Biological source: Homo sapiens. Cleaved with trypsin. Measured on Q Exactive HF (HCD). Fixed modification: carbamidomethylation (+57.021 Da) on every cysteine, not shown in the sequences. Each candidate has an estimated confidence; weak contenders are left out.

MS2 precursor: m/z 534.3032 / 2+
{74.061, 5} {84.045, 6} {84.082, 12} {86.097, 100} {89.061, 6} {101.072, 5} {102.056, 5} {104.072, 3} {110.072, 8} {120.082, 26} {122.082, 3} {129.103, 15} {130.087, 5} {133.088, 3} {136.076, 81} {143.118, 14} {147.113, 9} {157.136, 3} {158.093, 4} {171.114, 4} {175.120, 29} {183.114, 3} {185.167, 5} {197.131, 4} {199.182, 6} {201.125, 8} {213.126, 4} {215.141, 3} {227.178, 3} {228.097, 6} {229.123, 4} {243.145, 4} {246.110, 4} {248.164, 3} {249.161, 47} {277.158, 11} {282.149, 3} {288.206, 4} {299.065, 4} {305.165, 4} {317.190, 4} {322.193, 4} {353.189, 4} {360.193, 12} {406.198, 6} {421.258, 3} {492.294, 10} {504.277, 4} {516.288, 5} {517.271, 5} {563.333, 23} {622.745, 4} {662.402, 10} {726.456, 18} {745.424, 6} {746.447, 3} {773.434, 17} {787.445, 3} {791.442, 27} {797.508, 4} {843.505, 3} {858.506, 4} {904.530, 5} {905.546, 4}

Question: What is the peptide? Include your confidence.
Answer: YLT[Formyl]VAAVFR (confidence 0.90)

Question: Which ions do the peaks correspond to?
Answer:
imm L/I 86.097
imm F 120.082
imm Y 136.076
int VA-CO 143.118
y1-NH3 158.093
int VA 171.114
y1 175.120
a2 249.161
b2 277.158
y2-NH3 305.165
y2 322.193
b3 406.198
y3 421.258
y4 492.294
y5 563.333
y6 662.402
y7-H2O 773.434
y7 791.442
y8 904.530

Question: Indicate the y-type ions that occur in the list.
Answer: y1, y2, y3, y4, y5, y6, y7 and y8.